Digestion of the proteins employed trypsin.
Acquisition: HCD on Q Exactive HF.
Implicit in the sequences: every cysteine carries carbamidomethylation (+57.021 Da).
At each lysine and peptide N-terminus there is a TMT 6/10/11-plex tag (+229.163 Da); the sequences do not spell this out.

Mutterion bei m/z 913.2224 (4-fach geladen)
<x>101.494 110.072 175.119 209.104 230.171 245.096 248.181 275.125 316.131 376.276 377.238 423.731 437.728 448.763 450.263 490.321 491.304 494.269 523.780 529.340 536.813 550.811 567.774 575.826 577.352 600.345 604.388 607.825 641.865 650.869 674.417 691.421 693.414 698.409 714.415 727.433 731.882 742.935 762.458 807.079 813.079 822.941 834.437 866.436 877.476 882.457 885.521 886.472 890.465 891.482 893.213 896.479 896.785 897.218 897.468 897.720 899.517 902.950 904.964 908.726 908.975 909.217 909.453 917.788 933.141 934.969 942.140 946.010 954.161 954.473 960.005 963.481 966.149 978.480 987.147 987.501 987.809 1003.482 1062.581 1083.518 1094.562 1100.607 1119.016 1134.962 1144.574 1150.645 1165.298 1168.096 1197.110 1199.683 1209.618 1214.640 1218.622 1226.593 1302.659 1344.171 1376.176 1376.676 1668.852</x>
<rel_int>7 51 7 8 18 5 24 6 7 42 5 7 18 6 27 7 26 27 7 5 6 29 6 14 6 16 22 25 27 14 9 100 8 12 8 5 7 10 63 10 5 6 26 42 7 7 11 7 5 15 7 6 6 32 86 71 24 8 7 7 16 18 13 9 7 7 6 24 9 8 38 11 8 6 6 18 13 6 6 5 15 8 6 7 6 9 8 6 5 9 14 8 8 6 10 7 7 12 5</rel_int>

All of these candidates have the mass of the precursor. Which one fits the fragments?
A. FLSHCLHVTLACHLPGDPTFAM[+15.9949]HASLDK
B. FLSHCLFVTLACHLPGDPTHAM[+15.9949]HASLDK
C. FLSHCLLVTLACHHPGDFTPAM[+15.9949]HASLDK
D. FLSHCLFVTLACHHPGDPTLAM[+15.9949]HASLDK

Candidate C.

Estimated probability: 99%
Peak annotations: 110.072 = Imm-H, 209.104 = internal HA, 230.171 = cleaved tag, 275.125 = internal HH, 316.131 = internal PAM[+15.9949], 376.276 = y1, 377.238 = b1, 437.728 = b5++, 450.263 = y6++, 490.321 = b2, 491.304 = y2, 494.269 = b6++, 523.780 = y7++, 550.811 = b7++, 575.826 = y9-CH4SO++, 577.352 = b3, 600.345 = b8++, 604.388 = y3, 607.825 = y9++, 641.865 = b9-H2O++, 650.869 = b9++, 691.421 = y4, 698.409 = b10-H2O++, 714.415 = b4, 731.882 = y11++, 742.935 = b11++, 762.458 = y5, 822.941 = b12++, 834.437 = y14-CH4SO++, 866.436 = y14++, 891.482 = b13++, 897.218 = prec-CH4SO++++, 897.468 = prec-CH4SO++++ iso1, 897.720 = prec-CH4SO++++ iso2, 899.517 = y6, 908.726 = prec-H2O++++, 908.975 = prec-H2O++++ iso1, 917.788 = b22+++, 934.969 = y15++, 960.005 = b14++, 963.481 = b23+++, 987.147 = b24+++, 1003.482 = y16++, 1083.518 = y17++, 1094.562 = b17++, 1100.607 = b7, 1119.016 = y18++, 1150.645 = y9-CH4SO, 1168.096 = b18++, 1199.683 = b8, 1209.618 = b19-H2O++, 1214.640 = y9, 1218.622 = b19++, 1302.659 = b21++, 1376.176 = b22++, 1376.676 = b22++ iso1